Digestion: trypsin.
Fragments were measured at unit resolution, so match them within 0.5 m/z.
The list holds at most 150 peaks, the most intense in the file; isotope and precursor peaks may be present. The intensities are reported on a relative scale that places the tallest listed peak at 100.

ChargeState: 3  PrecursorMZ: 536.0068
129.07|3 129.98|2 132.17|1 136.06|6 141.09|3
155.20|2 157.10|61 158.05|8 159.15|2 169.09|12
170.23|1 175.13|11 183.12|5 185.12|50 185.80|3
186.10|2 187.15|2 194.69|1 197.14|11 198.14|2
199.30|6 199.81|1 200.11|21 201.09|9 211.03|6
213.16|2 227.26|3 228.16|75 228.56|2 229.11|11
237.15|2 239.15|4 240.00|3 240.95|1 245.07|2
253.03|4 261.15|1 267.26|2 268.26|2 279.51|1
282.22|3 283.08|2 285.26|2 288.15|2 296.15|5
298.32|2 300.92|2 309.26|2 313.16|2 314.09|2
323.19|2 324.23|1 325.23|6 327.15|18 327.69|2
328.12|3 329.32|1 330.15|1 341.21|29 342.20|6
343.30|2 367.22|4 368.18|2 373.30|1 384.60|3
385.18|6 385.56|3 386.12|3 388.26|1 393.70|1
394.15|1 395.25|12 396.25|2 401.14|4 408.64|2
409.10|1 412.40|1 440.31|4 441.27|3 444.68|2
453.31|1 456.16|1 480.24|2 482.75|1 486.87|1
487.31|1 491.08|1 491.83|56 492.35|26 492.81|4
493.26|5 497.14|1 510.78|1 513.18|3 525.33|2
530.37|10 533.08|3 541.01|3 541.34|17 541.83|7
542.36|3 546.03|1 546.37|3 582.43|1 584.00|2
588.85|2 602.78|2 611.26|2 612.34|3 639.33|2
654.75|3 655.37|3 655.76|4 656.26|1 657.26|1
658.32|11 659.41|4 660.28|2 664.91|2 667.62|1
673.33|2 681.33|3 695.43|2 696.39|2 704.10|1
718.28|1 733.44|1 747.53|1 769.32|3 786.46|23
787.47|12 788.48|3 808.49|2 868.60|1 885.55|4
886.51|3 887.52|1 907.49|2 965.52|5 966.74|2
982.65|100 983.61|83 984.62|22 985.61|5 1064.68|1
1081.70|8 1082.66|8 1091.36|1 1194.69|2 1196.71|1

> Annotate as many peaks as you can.
157.10: a2 or y1-H2O | 175.13: y1 | 185.12: b2 | 395.25: b4-NH3 | 396.25: b4-NH3 iso1 | 491.83: y8 2+ | 525.33: b5 | 530.37: y4 | 541.34: y9 2+ | 658.32: y5 | 659.41: y5 iso1 | 786.46: y6 | 787.47: y6 iso1 | 885.55: y7 | 982.65: y8 | 1081.70: y9 | 1194.69: y10

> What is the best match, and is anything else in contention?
{"ALLNLVPVQKELLR": "secure"}

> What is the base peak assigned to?
It is y8 at m/z 982.65: the last 8 residues (PVQKELLR), charge 1+.